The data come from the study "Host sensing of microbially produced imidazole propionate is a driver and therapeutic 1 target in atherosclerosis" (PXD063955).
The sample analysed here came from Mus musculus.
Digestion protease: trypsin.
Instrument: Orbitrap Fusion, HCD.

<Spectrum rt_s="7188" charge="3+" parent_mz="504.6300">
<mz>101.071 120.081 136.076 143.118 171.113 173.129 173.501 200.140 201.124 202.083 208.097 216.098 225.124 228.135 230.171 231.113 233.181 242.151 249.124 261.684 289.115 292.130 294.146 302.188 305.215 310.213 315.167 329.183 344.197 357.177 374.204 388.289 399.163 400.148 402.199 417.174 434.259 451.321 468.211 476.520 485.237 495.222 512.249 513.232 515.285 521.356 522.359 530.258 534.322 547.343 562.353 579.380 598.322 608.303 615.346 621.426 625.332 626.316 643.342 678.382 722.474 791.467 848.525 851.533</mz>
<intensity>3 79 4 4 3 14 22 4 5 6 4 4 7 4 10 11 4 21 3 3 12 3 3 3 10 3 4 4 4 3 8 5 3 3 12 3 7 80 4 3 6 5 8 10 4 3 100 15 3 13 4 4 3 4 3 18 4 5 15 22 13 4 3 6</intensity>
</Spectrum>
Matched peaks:
- y1+, 451.321
- y2+, 522.359
- y2++, 261.684
- y3+, 621.426
- y4+, 722.474
- b2+, 242.151
- b3+, 329.183
- b5+, 530.258
- b6+, 643.342
- y5-H2O+, 851.533
- b2-NH3+, 225.124
- b5-H2O+, 512.249
- b5-NH3+, 513.232
- b6-H2O+, 625.332
- b6-NH3+, 626.316
- a6+, 615.346
- VA-CO internal, 143.118
- VA internal, 171.113
- TV-CO internal, 173.129
- NI-CO internal, 200.140
- TV internal, 201.124
- SN internal, 202.083
- QS internal, 216.098
- NI internal, 228.135
- FT-H2O internal, 231.113
- FT internal, 249.124
- SSN internal, 289.115
- SNI internal, 315.167
- SSNI internal, 402.199
- QSSN internal, 417.174
- Imm-Q, 101.071
- Imm-F, 120.081
- cleaved tag, 305.215
Match: LQSSNIFTVAK[TMTpro]
Match confidence: 0.99
PTMs: a TMTpro tag on K11
Molecular formula: C62[13C]7H115N15[15N]2O20
Error: +0.1 ppm
Share of listed intensity explained: 74%
Cleavages seen: 8 of 10
From protein: AP-1 complex subunit beta-1 (Ap1b1, O35643)
Organism: Mus musculus
Measured neutral mass: 1510.868 Da
Residues whose order the peaks leave open: L1-Q2, S4-N5